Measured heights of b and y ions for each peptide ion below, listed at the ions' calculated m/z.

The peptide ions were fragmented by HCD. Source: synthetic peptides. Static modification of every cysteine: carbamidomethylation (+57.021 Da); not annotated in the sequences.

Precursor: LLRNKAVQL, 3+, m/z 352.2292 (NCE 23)
132.102:743 [y1]  227.175:86 [b2]  313.211:86 [b5++]
348.729:514 [b6++]  398.264:1000 [b7++]  414.756:86 [y7++]
462.293:571 [b8++]  471.298:343 [y8++]  497.319:86 [b4]
625.414:114 [b5]  696.452:200 [b6]

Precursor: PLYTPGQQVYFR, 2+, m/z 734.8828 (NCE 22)
175.119:30 [y1]  211.144:300 [b2]  322.187:20 [y2]
374.207:300 [b3]  475.255:570 [b4]  485.251:50 [y3]
497.759:130 [y8++]  548.283:60 [y9++]  572.308:20 [b5]
584.319:20 [y4]  629.814:100 [y10++]  686.356:30 [y11++]
712.378:30 [y5]  897.458:50 [y7]  984.515:40 [b9]
994.510:1000 [y8]  1095.558:330 [y9]  1258.621:320 [y10]
1371.706:10 [y11]

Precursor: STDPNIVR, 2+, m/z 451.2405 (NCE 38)
175.119:200 [y1]  189.087:90 [b2]  274.187:70 [y2]
299.687:70 [y5++]  387.271:80 [y3]  501.314:190 [y4]
598.367:1000 [y5]  713.394:80 [y6]

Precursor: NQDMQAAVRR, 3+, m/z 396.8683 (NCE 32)
175.119:300 [y1]  215.648:20 [y3++]  243.109:30 [b2]
251.166:90 [y4++]  286.685:330 [y5++]  350.714:350 [y6++]
416.235:1000 [y7++]  430.288:10 [y3]  473.748:380 [y8++]
501.326:30 [y4]  537.777:60 [y9++]  572.363:60 [y5]
700.421:10 [y6]

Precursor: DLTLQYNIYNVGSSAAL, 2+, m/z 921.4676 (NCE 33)
132.102:600 [y1]  203.139:470 [y2]  229.118:660 [b2]
274.176:110 [y3]  330.166:1000 [b3]  361.208:100 [y4]
443.250:360 [b4]  571.309:170 [b5]  604.330:370 [y7]
734.372:340 [b6]  848.415:160 [b7]  961.499:540 [b8]
1238.605:120 [b10]

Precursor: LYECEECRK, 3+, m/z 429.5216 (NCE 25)
277.155:40 [b2]  441.184:130 [y6++]  463.245:30 [y3]
505.705:540 [y7++]  587.237:1000 [y8++]  592.287:30 [y4]
721.330:40 [y5]  881.360:50 [y6]

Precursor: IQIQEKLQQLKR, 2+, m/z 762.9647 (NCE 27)
175.119:500 [y1]  242.150:1000 [b2]  303.214:100 [y2]
355.234:200 [b3]  544.357:100 [y4]  585.851:200 [y9++]
612.335:200 [b5]  642.393:900 [y10++]  672.415:200 [y5]
706.423:300 [y11++]  785.499:400 [y6]  913.594:400 [y7]
1042.637:400 [y8]  1170.695:400 [y9]  1283.779:400 [y10]

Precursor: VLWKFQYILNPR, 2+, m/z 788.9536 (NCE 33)
175.119:30 [y1]  213.160:110 [b2]  272.172:170 [y2]
386.215:120 [y3]  399.239:60 [b3]  499.299:120 [y4]
527.334:20 [b4]  589.838:260 [y9++]  612.383:150 [y5]
674.402:90 [b5]  682.877:180 [y10++]  739.419:50 [y11++]
775.446:290 [y6]  802.461:20 [b6]  903.505:410 [y7]
965.524:10 [b7]  1050.573:1000 [y8]  1178.668:250 [y9]
1364.747:130 [y10]

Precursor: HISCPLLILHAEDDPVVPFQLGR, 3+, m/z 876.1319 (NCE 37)
175.119:70 [y1]  232.140:40 [y2]  251.150:600 [b2]
298.136:40 [b5++]  338.182:40 [b3]  345.224:40 [y3]
354.679:40 [b6++]  359.206:10 [y6++]  411.221:50 [b7++]
458.274:10 [y8++]  467.763:20 [b8++]  473.283:30 [y4]
498.213:90 [b4]  592.834:40 [b10++]  620.352:30 [y5]
628.353:10 [b11++]  692.874:20 [b12++]  708.350:110 [b6]
717.404:510 [y6]  790.397:30 [y14++]  807.901:30 [b14++]
816.473:110 [y7]  821.434:160 [b7]  915.541:40 [y8]
934.518:150 [b8]  1012.594:1000 [y9]  1047.602:100 [b9]
1127.621:110 [y10]  1242.648:50 [y11]  1371.690:70 [y12]
1442.727:130 [y13]  1579.786:80 [y14]  1692.870:50 [y15]